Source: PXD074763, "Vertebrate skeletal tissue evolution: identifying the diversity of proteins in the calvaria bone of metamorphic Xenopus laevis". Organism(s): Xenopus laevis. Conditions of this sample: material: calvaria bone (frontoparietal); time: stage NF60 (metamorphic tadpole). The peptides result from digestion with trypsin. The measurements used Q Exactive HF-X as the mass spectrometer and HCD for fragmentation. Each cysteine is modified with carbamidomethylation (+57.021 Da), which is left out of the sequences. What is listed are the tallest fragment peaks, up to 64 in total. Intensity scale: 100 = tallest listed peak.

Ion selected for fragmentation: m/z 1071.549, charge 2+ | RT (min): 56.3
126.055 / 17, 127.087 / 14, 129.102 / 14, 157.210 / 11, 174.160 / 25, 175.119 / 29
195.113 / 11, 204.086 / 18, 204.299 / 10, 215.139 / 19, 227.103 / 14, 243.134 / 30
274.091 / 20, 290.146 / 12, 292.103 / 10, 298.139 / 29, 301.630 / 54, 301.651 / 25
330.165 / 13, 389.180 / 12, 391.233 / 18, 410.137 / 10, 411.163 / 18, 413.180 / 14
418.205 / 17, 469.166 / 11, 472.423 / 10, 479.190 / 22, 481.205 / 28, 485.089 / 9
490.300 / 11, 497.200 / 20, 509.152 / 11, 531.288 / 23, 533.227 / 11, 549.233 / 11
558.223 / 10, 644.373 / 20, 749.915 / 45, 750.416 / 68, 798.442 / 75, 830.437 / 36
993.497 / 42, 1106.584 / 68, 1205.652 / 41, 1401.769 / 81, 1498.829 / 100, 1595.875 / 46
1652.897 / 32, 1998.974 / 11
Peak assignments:
175.12 y1
290.15 y2
418.21 y3
531.29 y4
644.37 y5
830.44 y7
993.50 y8
1106.58 y9
1205.65 y10
1401.77 y12
1498.83 y13
749.92 y13^2+
1595.88 y14
798.44 y14^2+
1652.90 y15
243.13 b2
330.17 b3
215.14 a2
195.11 int. PP
391.23 int. PPPV
490.30 int. PPPVV
750.42 y13^2+ iso1
Shortlist:
1. LESCGPPPVVLYGEILQDR (confidence 0.99)
Intensity explained: 64%; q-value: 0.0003; Source protein: Sushi domain-containing protein (XELAEV_18040625mg, A0A974C9T9); Location: 88-106; Taxon: Xenopus laevis